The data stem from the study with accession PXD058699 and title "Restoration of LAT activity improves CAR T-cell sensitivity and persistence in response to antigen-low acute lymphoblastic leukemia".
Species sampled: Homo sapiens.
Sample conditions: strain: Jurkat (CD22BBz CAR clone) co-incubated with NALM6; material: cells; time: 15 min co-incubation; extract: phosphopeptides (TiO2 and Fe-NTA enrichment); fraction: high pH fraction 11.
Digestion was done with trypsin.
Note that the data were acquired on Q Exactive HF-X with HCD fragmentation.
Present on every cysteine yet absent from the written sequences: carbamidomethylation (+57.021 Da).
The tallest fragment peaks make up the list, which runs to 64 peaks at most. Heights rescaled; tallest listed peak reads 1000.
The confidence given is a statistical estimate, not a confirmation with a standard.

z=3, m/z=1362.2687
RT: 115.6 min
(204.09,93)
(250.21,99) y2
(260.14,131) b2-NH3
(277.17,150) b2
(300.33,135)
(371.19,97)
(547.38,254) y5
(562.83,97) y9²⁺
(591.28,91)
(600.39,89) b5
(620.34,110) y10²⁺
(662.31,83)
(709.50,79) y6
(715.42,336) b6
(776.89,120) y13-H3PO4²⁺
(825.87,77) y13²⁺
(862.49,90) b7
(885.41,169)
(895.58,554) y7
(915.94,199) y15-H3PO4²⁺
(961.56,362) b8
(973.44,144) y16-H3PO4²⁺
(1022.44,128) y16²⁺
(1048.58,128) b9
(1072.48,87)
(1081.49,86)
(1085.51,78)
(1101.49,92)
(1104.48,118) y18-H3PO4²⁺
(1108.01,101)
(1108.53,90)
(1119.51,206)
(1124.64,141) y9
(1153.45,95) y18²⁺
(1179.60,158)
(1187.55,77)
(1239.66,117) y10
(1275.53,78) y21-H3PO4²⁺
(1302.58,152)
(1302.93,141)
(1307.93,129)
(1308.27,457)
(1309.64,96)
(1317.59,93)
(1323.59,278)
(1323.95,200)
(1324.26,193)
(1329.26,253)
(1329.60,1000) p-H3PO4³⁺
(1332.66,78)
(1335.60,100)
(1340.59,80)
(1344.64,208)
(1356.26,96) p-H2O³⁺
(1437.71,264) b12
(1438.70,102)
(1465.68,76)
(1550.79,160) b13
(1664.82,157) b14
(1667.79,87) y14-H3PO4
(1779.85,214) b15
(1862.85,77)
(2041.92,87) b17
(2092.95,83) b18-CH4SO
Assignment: NR(+6.02)PLLDFVSMEELNDM(+15.99)DDYDS(+79.97)EDDNDWR(+6.02)PTVVK(+4.03) 0.99
Calculated mass: 4083.7732 Da
Mass error: +2.7 ppm
Bond coverage: 18 of 32
Protein: PHD finger protein 14 (PHF14, O94880)
Protein positions: 188-220
Species: Homo sapiens
Neutral mass: 4083.784 Da
Order not shown by the fragments: N1-R2, P3-L5, M10-E12, M16-D17, D18-D20, S21-D23, N25-D26, P29-V31, V32-K33